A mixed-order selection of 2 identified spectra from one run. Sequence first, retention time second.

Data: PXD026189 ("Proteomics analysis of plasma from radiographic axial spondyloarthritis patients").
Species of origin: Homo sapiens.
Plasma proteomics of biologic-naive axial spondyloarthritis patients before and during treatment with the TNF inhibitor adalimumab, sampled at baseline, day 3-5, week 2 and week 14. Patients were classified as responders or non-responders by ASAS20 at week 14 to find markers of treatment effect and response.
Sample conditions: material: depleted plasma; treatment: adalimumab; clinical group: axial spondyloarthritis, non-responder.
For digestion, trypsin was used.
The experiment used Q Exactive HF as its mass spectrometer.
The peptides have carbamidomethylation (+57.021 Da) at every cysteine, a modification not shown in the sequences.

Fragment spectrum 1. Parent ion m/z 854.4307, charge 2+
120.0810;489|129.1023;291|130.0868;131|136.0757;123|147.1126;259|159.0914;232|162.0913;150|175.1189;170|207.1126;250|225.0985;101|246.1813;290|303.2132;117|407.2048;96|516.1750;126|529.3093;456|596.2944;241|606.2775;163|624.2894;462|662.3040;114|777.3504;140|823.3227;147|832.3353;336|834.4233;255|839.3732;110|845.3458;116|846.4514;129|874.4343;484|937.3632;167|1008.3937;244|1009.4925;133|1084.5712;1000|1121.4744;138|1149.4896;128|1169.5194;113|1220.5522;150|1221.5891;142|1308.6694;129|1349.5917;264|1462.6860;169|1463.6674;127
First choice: GVGWSHPLPQ(+0.98)CEIVK [0.95]
Interpreted peaks: 129.1023: a2; 130.0868: y1-NH3; 147.1126: y1; 159.0914: imm(W); 225.0985: int SH; 246.1813: y2; 516.1750: int PQ(+0.98)CE; 596.2944: a6; 606.2775: b6-H2O; 624.2894: b6; 834.4233: b8; 874.4343: y7; 1084.5712: y9; 1220.5522: b11; 1308.6694: y11; 1349.5917: b12; 1462.6860: b13
RT: 51.4 min

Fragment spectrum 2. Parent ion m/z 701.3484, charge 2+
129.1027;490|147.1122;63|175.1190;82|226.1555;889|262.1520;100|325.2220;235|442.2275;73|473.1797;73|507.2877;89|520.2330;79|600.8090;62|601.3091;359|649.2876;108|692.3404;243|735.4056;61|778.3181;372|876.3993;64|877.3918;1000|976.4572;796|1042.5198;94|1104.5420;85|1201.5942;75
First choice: EAPKVVEEQ(+0.98)ESR [0.95]
Interpreted peaks: 175.1190: y1; 226.1555: int PK; 262.1520: y2; 325.2220: int PKV; 507.2877: b5-H2O; 520.2330: y4; 601.3091: y10^2; 649.2876: y5; 692.3404: prec-H2O^2; 735.4056: b7-H2O; 778.3181: y6; 877.3918: y7; 976.4572: y8; 1104.5420: y9; 1201.5942: y10
RT: 19.2 min